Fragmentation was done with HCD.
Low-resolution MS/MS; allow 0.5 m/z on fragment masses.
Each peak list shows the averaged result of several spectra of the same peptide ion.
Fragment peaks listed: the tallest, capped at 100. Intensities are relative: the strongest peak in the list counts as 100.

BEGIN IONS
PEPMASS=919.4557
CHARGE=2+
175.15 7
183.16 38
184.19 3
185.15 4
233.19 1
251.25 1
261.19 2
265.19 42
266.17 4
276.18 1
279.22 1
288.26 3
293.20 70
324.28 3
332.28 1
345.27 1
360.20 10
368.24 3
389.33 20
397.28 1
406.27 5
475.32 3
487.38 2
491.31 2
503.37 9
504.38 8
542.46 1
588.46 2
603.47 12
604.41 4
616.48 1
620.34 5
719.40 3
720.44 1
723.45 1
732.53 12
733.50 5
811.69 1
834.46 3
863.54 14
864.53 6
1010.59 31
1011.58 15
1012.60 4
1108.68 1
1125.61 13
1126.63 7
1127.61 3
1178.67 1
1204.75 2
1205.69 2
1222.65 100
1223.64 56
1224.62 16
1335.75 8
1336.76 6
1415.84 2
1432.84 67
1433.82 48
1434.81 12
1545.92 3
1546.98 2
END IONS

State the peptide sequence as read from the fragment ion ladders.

The uncharged mass of the precursor at m/z 919.4557 (2+) is 1836.897 Da.

y ladder (C-terminus first), start = water + proton (19.018):
y1 175.15: +156.13 = R
y2 288.26: +113.11 = L/I
y3 389.33: +101.07 = T
y4 504.38: +115.05 = D
y5 603.47: +99.09 = V
y6 732.53: +129.06 = E
y7 863.54: +131.01 = M
y8 1010.59: +147.05 = F
y9 1125.61: +115.02 = D
y10 1222.65: +97.04 = P
y11 1335.75: +113.10 = L/I
y12 1432.84: +97.09 = P
y13 1545.92: +113.08 = L/I
From the last y ion up to MH+: 291.98 = a gap that could be E + Y

In the b series, reading runs from the N-terminus and begins at a proton (1.007):
b2 293.20: +292.19 = a gap that could be E + Y
b3 406.27: +113.07 = L/I
b4 503.37: +97.10 = P

The steps fix [gap 292.19]LPLPDFMEVDTLR, where a mass stands for residues that they leave open. Read L as L or I.

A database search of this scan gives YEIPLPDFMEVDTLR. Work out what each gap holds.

The gap of 292.19 is YE, calculated 292.106.
Calculated mass 1836.897 Da; observed 1836.897 Da.

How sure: 99%
Marked peaks: y1 = 175.15 | y2 = 288.26 | y3 = 389.33 | y4 = 504.38 | y5 = 603.47 | y6 = 732.53 | y7 = 863.54 | y8 = 1010.59 | y9 = 1125.61 | y10 = 1222.65 | y11 = 1335.75 | y12 = 1432.84 | y13 = 1545.92 | b2 = 293.20 | b3 = 406.27 | b4 = 503.37 | y10-NH3 = 1205.69 | a2 = 265.19 | a4 = 475.32 | y5 isotope = 604.41 | y6 isotope = 733.50 | y7 isotope = 864.53 | y8 isotope = 1011.58 | y9 isotope = 1126.63 | y10 isotope = 1223.64 | y11 isotope = 1336.76 | y12 isotope = 1433.82 | y13 isotope = 1546.98